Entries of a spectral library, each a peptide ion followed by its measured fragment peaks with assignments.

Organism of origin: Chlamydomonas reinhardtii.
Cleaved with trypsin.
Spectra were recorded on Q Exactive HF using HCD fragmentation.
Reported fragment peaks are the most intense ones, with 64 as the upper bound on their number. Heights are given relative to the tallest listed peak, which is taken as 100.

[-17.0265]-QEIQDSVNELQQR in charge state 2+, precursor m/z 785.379
154.123   4 | 175.119   22 "y1" | 177.112   4 |
213.042   11 | 213.065   6 | 213.085   4 "a2" |
226.082   6 | 227.065   8 | 241.082   7 "b2" |
241.155   4 | 242.150   25 "int IQ" | 244.093   28 "int QD" |
245.075   4 | 259.092   4 | 283.143   5 |
286.148   6 "y2-NH3" | 296.087   3 | 303.177   28 "y2" |
311.139   3 | 313.115   15 "int QDS-H2O" | 314.099   5 |
326.170   18 "a3" | 331.124   6 "int QDS" | 340.150   9 |
342.203   5 | 354.166   27 "b3" | 357.175   19 "int IQD" |
367.161   6 | 371.192   11 "int EIQ" | 396.196   3 |
412.184   3 | 413.226   4 "y3-H2O" | 414.211   7 "y3-NH3" |
426.194   5 | 431.235   39 "y3" | 444.281   23 |
482.224   16 "b4" | 544.319   41 "y4" | 545.221   4 |
591.283   4 | 597.251   14 "b5" | 599.794   15 "y10-H2O²⁺" |
655.347   5 "y5-H2O" | 656.247   3 | 666.273   14 "b6-H2O" |
667.265   3 | 673.363   22 "y5" | 684.282   10 "b6" |
753.369   5 | 765.340   5 "b7-H2O" | 769.376   4 |
770.382   11 "y6-NH3" | 787.406   100 "y6" | 787.575   3 |
886.474   40 "y7" | 955.496   4 "y8-H2O" | 956.480   5 "y8-NH3" |
973.506   61 "y8" | 1026.439   12 "b9" | 1070.517   11 "y9-H2O" |
1072.500   3 | 1088.533   80 "y9" | 1199.567   13 "y10-NH3" |
1216.593   12 "y10"
P(correct): 99%